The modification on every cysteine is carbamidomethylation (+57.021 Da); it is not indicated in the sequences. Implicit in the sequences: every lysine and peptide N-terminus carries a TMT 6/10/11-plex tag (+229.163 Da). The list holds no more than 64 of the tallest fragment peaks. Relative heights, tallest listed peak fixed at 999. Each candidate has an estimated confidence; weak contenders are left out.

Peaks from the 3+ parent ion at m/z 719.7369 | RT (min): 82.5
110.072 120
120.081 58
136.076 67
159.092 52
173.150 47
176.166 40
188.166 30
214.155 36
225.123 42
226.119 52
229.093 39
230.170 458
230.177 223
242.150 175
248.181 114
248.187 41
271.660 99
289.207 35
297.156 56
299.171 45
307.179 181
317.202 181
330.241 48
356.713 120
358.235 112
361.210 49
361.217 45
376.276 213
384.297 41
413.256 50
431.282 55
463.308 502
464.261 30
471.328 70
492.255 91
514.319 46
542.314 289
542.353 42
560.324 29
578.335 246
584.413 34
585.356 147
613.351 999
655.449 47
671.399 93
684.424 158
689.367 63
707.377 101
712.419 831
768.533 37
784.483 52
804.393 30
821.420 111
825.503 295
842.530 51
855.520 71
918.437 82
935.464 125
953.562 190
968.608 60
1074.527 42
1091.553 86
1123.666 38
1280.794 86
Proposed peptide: SPQAVLQLGVNNEDSK, probability 99%
Chemical formula: C87[13C]8H159N23[15N]2O31
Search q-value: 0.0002
Measured neutral mass: 2156.189 Da
Fragment matches:
376.276	y1
463.308	y2
578.335	y3
707.377	y4
821.420	y5
935.464	y6
1091.553	y8
317.202	b1
542.314	b3
613.351	b4
712.419	b5
825.503	b6
953.562	b7
1123.666	b9
560.324	y3-H2O
689.367	y4-H2O
804.393	y5-NH3
918.437	y6-NH3
1074.527	y8-NH3
289.207	a1
514.319	a3
585.356	a4
684.424	a5
214.155	internal LQ-CO
226.119	internal PQ
229.093	internal NN
242.150	internal LQ
297.156	internal PQA
299.171	internal QAV
230.170	whole tag

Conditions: Species: Homo sapiens. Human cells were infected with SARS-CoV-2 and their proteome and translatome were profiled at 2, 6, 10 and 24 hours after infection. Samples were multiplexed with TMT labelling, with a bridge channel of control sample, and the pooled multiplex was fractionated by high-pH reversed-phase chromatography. Sample conditions: run type: fraction series; material: cells; fraction: 5. Digestion protease: trypsin. Fragmentation: HCD; instrument: Q Exactive HF.